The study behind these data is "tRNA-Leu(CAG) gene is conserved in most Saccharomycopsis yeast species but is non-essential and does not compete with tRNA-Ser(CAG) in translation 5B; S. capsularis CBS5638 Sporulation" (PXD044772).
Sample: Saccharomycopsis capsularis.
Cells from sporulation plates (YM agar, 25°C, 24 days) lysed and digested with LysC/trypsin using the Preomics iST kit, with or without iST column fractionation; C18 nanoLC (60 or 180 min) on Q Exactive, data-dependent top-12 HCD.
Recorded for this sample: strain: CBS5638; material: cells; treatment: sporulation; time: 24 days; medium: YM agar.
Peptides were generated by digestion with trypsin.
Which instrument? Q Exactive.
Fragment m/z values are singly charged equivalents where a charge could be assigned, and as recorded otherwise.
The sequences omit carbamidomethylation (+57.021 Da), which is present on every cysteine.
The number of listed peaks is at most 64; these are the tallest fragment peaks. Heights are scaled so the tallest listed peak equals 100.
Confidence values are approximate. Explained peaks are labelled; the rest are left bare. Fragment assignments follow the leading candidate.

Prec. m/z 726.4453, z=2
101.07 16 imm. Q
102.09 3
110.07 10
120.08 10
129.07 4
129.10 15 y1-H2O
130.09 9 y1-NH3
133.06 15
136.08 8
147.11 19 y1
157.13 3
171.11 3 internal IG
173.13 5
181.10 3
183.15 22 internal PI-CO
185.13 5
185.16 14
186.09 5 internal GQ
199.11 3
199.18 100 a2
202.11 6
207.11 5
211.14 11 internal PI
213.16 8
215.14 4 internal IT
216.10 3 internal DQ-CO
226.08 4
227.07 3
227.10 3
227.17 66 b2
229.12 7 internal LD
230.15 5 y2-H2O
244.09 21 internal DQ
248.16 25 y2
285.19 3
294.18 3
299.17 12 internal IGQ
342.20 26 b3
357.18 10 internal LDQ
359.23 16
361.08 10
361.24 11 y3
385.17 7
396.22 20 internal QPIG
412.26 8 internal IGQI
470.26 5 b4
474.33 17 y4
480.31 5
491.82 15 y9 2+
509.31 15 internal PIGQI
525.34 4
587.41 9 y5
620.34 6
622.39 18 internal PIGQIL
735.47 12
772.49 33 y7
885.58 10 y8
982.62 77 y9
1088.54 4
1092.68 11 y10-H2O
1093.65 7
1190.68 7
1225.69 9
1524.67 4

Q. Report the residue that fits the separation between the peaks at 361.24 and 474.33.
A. With a residue mass of 113.08, leucine or isoleucine (L/I) matches the gap of 113.09.

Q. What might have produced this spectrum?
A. LLDQPIGQILITK (confident)

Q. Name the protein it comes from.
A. Glutamate 5-kinase (DASC09_002440, A0AAV5QDW6, Saccharomycopsis crataegensis), residues 95 to 107.

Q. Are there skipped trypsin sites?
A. No missed sites.